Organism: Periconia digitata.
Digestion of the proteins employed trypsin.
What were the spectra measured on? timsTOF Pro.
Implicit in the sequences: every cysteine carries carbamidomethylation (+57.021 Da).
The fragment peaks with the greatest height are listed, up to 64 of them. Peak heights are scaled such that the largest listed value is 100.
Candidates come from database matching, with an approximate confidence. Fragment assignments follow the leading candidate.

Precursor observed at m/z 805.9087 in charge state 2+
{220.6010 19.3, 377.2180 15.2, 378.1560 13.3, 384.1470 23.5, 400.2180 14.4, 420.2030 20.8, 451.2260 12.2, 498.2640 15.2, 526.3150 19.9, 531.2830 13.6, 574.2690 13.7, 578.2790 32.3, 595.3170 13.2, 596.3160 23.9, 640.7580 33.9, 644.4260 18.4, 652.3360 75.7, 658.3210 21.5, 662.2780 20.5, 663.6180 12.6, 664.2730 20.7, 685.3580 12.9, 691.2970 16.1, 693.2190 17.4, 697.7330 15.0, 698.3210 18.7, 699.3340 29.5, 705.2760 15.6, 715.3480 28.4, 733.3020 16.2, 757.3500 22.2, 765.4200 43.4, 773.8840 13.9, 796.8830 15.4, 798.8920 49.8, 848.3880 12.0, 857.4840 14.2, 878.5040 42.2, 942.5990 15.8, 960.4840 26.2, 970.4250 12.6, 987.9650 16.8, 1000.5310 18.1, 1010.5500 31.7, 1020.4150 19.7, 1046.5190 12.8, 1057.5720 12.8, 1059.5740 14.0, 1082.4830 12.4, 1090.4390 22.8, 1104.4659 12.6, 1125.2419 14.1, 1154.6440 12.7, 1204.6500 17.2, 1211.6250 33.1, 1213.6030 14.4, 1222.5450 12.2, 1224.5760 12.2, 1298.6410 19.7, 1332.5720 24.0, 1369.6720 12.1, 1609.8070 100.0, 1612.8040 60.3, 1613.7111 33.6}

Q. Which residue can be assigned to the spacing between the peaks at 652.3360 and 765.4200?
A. For a gap of 113.0840, the match is leucine or isoleucine (L/I), with residue mass 113.0841.

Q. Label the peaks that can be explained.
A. 498.2640 y4, 595.3170 y5 +P, 652.3360 y6 +G, 765.4200 y7 +I, 878.5040 y8 +I, 1211.6250 y11 +DSM, 1298.6410 y12 +S, 1369.6720 y13 +A, 685.3580 y13++, 400.2180 b5, 733.3020 b8 +DSM

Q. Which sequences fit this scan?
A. GAIASDSMIIGPGFFK (prob. 99%)

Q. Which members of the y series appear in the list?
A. y4, y5, y6, y7, y8, y11, y12 and y13.